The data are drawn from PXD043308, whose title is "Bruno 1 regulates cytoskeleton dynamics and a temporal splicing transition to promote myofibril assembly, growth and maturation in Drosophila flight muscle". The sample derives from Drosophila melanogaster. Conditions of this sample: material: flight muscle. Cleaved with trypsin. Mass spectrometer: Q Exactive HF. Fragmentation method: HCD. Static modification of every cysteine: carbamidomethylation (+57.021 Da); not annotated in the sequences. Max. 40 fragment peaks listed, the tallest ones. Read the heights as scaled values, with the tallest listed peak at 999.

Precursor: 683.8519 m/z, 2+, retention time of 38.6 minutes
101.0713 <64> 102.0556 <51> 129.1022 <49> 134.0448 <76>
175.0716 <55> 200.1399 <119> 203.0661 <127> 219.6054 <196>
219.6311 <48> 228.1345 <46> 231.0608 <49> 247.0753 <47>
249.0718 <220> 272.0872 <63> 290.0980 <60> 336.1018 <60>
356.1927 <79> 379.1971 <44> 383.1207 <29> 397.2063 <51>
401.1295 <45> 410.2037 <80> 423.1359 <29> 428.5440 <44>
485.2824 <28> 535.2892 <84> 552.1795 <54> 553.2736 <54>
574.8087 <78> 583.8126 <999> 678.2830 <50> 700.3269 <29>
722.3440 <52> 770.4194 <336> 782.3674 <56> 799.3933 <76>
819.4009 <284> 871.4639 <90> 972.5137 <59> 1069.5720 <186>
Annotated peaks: y(4) at 485.28, y(7) +PTS at 770.42, y(8) +T at 871.46, y(9) +T at 972.51, y(10) +P at 1069.57, y(10)(2+) at 535.29, y(11)(2+) +P at 583.81, y(11)-18(2+) at 574.81, a(1) at 102.06, PPTT internal at 397.21
First choice: EAPPTTPTSPVNR
Confidence in the match: high
Modified residues: none; Molecular formula: C58H95N17O21; Theoretical neutral mass: 1365.6888 Da; Error: +0.3 ppm; Explained intensity: 46%; Bonds covered: 6 of 12; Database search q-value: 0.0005; Protein's organism: Drosophila melanogaster; Order not fixed by the main ion series: E1-A2, P7-S9, P10-R13